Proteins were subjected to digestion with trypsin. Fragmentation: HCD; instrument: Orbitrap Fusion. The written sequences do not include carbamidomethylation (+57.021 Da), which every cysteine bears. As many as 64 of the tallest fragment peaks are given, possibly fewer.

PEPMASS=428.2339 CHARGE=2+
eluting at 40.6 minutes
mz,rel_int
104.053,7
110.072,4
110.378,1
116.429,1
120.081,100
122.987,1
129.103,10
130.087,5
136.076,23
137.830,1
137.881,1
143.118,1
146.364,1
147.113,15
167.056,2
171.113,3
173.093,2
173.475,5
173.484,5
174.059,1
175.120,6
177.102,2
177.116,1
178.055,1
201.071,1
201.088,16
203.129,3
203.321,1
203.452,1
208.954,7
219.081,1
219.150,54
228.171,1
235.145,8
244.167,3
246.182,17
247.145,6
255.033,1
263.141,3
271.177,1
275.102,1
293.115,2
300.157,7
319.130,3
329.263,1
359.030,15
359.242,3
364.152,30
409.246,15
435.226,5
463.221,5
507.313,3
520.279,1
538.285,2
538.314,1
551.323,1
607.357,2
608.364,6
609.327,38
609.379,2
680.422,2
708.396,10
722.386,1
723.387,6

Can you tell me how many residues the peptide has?
Residues: 7.

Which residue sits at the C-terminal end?
Lysine, symbol K.

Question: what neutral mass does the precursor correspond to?
854.453 Da. Working: subtract the proton mass 1.00728 from the m/z, then multiply by 2.

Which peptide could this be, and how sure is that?
FVAEYVK 0.99

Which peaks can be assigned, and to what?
[(147.113, "y(1)+"), (246.182, "y(2)+"), (409.246, "y(3)+"), (538.285, "y(4)+"), (609.327, "y(5)+"), (708.396, "y(6)+"), (247.145, "b(2)+"), (129.103, "y(1)-H2O+"), (130.087, "y(1)-NH3+"), (228.171, "y(2)-H2O+"), (520.279, "y(4)-H2O+"), (219.150, "a(2)+"), (143.118, "internal-VA-CO"), (171.113, "internal-VA"), (173.093, "internal-AE-CO"), (201.088, "internal-AE"), (235.145, "internal-YV-CO"), (263.141, "internal-YV"), (275.102, "internal-EY-H2O"), (293.115, "internal-EY"), (300.157, "internal-VAE"), (364.152, "internal-AEY"), (463.221, "internal-VAEY"), (120.081, "imm. F"), (136.076, "imm. Y")]

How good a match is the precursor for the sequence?
Computed m/z 428.2342, giving -0.7 ppm error.

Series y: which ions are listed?
y1, y2, y3, y4, y5 and y6.

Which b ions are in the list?
b2.

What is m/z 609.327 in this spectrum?
The identity of the m/z 609.327 peak is y(5)+: the last 5 residues (AEYVK), charge 1+.